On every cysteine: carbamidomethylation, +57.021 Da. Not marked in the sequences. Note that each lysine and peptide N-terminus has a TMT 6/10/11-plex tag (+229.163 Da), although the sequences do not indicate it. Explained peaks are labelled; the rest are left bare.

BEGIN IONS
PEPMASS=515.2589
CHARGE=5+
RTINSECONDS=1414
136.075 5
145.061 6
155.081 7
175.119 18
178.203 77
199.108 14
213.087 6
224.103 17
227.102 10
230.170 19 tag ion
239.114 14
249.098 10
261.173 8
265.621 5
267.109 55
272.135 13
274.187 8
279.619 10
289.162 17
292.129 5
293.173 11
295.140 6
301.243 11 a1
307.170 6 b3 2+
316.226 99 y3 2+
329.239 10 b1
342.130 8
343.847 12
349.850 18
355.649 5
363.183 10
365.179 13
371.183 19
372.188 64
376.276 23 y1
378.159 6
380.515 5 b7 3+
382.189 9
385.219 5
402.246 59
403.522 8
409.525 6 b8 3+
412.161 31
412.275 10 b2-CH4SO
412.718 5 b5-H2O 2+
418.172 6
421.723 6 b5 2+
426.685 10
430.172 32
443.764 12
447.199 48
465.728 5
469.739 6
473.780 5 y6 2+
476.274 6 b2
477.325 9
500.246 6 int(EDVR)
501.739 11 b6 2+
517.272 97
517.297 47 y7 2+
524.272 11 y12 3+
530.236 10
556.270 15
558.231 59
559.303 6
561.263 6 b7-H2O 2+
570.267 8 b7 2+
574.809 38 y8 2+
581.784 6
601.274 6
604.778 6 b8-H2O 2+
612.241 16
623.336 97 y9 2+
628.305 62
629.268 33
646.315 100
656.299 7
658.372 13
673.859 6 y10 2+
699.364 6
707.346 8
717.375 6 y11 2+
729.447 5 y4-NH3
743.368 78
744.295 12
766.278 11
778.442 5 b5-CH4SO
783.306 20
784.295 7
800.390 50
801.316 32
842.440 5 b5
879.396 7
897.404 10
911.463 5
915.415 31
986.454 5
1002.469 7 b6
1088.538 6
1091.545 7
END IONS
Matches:
1) VM[Oxidation]HTQCHSTPDSAEDVRK	99%
Modified residues: oxidation on M2 | Chemical formula: C100[13C]8H176N30[15N]2O36S2 | Mass error: +0.2 ppm | Intensity explained: 25% | Observed mass: 2571.258 Da

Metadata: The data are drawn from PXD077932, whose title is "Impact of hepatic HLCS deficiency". The biological material was derived from Mus musculus. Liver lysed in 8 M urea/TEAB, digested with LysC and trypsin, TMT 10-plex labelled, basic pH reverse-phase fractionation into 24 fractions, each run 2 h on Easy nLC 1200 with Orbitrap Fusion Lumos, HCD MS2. The proteins underwent trypsin digestion. Fragmentation by HCD; spectra measured on Orbitrap Fusion Lumos.